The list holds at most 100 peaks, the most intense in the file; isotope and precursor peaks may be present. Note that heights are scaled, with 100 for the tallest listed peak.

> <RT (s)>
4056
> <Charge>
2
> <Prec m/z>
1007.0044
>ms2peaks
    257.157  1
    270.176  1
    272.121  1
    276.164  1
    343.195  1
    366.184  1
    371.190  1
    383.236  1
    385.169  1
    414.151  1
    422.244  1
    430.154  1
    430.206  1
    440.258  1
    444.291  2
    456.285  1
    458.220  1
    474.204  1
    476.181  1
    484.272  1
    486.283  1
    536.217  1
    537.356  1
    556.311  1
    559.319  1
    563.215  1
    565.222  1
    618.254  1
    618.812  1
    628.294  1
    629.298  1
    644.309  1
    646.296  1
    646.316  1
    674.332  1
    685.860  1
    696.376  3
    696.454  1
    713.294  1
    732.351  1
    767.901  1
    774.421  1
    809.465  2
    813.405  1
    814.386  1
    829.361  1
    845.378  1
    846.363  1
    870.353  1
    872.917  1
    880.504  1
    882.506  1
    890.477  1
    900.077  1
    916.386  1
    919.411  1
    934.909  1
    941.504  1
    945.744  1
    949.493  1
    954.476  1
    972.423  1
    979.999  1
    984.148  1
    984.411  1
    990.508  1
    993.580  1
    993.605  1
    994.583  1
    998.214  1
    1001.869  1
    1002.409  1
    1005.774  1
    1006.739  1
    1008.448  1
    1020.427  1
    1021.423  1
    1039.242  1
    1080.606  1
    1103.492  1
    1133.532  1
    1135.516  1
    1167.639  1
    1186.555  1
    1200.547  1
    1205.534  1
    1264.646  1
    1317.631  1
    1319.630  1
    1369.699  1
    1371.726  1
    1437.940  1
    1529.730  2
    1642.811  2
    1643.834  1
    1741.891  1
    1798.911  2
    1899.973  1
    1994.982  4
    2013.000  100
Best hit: DVGVIC(cam)SDSSLALHDGLVR
Match confidence: 90%
Calculated monoisotopic mass: 2011.9997 Da | Precursor error: -2.7 ppm | Bond coverage: 14 of 18 | Precursor neutral mass: 2011.994 Da
Peak labels:
y4 444.291
y5 559.319
y6 696.376
y7 809.465
y8 880.504
y9 993.580
y10 1080.606
y11 1167.639
y13 1369.699
y14 1529.730
y15 1642.811
y16 1741.891
y17 1798.911
y18(2+) 949.493
b3 272.121
b4 371.190
b5 484.272
b6 644.309
b8 846.363
b10 1020.427
b13 1317.631
y2-NH3 257.157
y12-H2O 1264.646
y15-NH3(2+) 813.405
b10-H2O 1002.409
b12-H2O 1186.555
a4 343.195
parent 2013.000
y9 iso1 994.583
b10 iso1 1021.423

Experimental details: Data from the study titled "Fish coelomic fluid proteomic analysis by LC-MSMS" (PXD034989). The digest was prepared with trypsin. Data acquired on timsTOF Pro.